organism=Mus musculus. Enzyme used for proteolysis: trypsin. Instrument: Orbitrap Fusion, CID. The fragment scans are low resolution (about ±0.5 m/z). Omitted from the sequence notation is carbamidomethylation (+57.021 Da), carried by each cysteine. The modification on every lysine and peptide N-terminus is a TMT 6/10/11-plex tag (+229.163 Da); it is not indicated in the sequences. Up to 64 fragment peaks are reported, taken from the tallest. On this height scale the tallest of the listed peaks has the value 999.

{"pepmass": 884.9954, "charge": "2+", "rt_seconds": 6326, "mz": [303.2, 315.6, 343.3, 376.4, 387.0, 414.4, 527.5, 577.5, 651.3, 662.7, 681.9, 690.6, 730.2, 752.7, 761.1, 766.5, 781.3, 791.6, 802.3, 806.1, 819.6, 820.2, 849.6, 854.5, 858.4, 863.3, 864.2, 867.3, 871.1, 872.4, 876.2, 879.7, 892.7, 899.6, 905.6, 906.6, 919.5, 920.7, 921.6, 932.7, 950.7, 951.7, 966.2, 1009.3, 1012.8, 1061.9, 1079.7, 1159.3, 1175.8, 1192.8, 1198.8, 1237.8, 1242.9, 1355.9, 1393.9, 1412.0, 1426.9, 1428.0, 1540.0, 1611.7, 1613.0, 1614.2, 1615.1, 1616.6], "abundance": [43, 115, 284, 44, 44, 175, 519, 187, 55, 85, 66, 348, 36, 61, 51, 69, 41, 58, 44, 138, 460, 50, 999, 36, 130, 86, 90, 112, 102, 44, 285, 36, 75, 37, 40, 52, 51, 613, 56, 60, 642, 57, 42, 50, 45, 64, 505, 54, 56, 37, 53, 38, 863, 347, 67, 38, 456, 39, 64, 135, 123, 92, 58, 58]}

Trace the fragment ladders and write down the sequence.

The precursor ion (m/z 884.9954, charge 2+) has a neutral mass of 1767.976 Da.

Here is the y series, read from the C-terminus and starting from water plus a proton (19.018):
y1 376.4: +357.4 = K(+229.16)
y 752.7: +376.3 = a gap, left open
y 849.6: +96.9 = P
y 950.7: +101.1 = T
y 1079.7: +129.0 = E
y 1242.9: +163.2 = Y
y 1355.9: +113.0 = L/I
y 1426.9: +71.0 = A
The last y ion falls 342.1 short of MH+, which corresponds to L/I with the terminal +229.16

b ions in order from the N-terminus, measured from a proton (1.007):
b1 343.3: +342.3 = L/I with the terminal +229.16
b2 414.4: +71.1 = A
b3 527.5: +113.1 = L/I
b4 690.6: +163.1 = Y
b5 819.6: +129.0 = E
b6 920.7: +101.1 = T
b 1175.8: +255.1 = perhaps R + V (order unknown)
b 1393.9: +218.1 = perhaps A + F, or A + M(+15.99), or M + S (order unknown)
From the end of the b ladder to the whole peptide (MH+, less water): 357.1 = K(+229.16)

b 1175.8 plus y 752.7 differs from the neutral mass plus two protons by 158.5 = perhaps A + S, or G + T (order unknown)

Sequence with mass gaps: LALYETP[158.5 Da][218.1 Da]K. Read L as L or I.

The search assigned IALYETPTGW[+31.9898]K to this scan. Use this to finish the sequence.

The gap of 158.5 is TG, calculated 158.069.
The gap of 218.1 is W[+31.9898], calculated 218.069.
Calculated mass 1767.981 Da; observed 1767.976 Da.

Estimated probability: 0.90
Explained peaks:
376.4: y1
752.7: y4
849.6: y5
950.7: y6
1079.7: y7
1242.9: y8
1355.9: y9
1426.9: y10
343.3: b1
414.4: b2
527.5: b3
690.6: b4
819.6: b5
920.7: b6
1175.8: b9
1393.9: b10
577.5: y2-NH3
932.7: y6-H2O
315.6: a1
791.6: a5
892.7: a6
876.2: prec-H2O++
921.6: b6 13C
951.7: y6 13C
1428.0: y10 13C